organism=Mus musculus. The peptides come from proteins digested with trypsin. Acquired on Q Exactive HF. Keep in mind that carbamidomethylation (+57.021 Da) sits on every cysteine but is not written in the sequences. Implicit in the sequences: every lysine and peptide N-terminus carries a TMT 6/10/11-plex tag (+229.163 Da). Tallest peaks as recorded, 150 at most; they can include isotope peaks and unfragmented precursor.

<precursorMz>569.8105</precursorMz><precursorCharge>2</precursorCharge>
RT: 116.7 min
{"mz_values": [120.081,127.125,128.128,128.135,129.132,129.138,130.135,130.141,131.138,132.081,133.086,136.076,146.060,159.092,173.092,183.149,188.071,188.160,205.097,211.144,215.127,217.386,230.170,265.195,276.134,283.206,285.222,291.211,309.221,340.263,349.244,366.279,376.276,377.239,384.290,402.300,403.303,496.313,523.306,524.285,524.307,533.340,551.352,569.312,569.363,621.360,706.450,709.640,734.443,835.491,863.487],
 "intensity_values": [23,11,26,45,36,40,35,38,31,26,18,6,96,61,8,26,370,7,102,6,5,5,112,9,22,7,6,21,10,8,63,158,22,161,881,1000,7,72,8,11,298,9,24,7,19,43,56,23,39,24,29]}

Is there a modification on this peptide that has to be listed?
Modifications to report: none.

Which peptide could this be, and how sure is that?
1) FFPLEAW: very high

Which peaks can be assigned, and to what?
imm(F) (120.081); tag reporter (127.125); tag reporter (128.128); tag reporter (128.135); tag reporter (129.132); tag reporter (129.138); tag reporter (130.135); tag reporter (130.141); tag reporter (131.138); imm(W) (159.092); y1 (205.097); cleaved tag (230.170); y2 (276.134); a1 (349.244); b1 (377.239); a2 (496.313); b2 (524.307); b3 (621.360); a4 (706.450); b4 (734.443); a5 (835.491); b5 (863.487)